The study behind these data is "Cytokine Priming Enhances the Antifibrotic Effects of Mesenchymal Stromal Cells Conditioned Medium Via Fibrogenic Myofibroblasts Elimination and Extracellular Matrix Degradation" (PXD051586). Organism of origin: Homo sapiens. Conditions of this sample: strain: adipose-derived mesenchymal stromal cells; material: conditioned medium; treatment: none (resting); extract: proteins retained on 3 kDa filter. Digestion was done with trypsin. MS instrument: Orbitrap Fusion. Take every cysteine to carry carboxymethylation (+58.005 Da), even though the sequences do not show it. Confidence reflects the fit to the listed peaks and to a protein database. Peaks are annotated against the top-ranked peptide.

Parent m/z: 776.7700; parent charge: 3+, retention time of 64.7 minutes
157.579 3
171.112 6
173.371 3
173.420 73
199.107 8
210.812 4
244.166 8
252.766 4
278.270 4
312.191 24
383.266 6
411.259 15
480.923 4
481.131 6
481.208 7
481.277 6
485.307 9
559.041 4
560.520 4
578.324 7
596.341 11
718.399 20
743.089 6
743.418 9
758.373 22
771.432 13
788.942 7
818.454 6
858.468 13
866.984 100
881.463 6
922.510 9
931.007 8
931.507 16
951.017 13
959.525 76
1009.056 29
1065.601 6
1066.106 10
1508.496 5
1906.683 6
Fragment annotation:
a2: 171.11
b2: 199.11
b3: 312.19
a4: 383.27
b4: 411.26
b6-H2O: 578.32
b6: 596.34
y13++: 718.40
y21+++: 743.09
y21+++ iso1: 743.42
y15++: 818.45
y16-NH3++: 858.47
y16++: 866.98
y17-NH3++: 922.51
y17++: 931.01
y17++ iso1: 931.51
y18-NH3++: 951.02
y18++: 959.53
y19++: 1009.06
y20++: 1065.60
y20++ iso1: 1066.11
Candidate: TPIVGQPSIPGGPVRLCPGRIR
Estimated probability: 0.90
Species: Bos taurus; Precursor neutral mass: 2327.288 Da